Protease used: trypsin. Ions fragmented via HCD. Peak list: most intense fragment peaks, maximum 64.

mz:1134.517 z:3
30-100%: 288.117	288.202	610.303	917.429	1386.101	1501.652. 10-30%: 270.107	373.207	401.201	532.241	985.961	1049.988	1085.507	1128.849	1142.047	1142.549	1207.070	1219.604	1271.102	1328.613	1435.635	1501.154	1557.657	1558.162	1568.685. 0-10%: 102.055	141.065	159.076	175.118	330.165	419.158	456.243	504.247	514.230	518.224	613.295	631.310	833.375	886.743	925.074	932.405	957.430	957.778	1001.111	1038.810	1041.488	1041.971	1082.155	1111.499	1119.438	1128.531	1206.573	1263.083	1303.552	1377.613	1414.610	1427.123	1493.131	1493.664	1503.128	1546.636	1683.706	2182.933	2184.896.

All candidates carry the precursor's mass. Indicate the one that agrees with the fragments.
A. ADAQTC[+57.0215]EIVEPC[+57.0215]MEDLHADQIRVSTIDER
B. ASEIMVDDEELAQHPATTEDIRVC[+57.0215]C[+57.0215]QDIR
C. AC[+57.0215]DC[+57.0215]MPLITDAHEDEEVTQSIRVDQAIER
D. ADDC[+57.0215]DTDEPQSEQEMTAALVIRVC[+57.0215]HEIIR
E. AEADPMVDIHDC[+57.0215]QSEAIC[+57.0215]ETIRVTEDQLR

Pick B, ASEIMVDDEELAQHPATTEDIRVC[+57.0215]C[+57.0215]QDIR. Matching b and y ions: 2 for A, 26 for B, 2 for C, 4 for D and 4 for E.

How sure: near certain
Annotated peaks: 102.055 is immonium E, 141.065 is b2-H2O, 159.076 is b2, 175.118 is y1, 270.107 is b3-H2O, 288.117 is b3, 288.202 is y2, 330.165 is SEI internal, 373.207 is a4, 401.201 is b4, 504.247 is a5, 514.230 is b5-H2O, 532.241 is b5, 610.303 is y9 2+, 613.295 is b6-H2O, 631.310 is b6, 833.375 is b15 2+, 917.429 is y15 2+, 932.405 is y7-H2O, 985.961 is y16 2+, 1038.810 is y26 3+, 1049.988 is y17 2+, 1085.507 is y18 2+, 1119.438 is b10, 1128.849 is parent-NH3 3+, 1142.047 is y19 2+, 1142.549 is y19 2+ isotope, 1206.573 is y20 2+, 1207.070 is y20 2+ isotope, 1219.604 is y9, 1271.102 is y21 2+, 1303.552 is b12, 1328.613 is y22 2+, 1377.613 is y23-NH3 2+, 1386.101 is y23 2+, 1414.610 is b13-NH3, 1427.123 is b25-H2O 2+, 1435.635 is y24 2+, 1501.154 is y25 2+, 1501.652 is y25 2+ isotope, 1557.657 is b27 2+, 1558.162 is b27 2+ isotope, 1568.685 is b14, 2182.933 is b20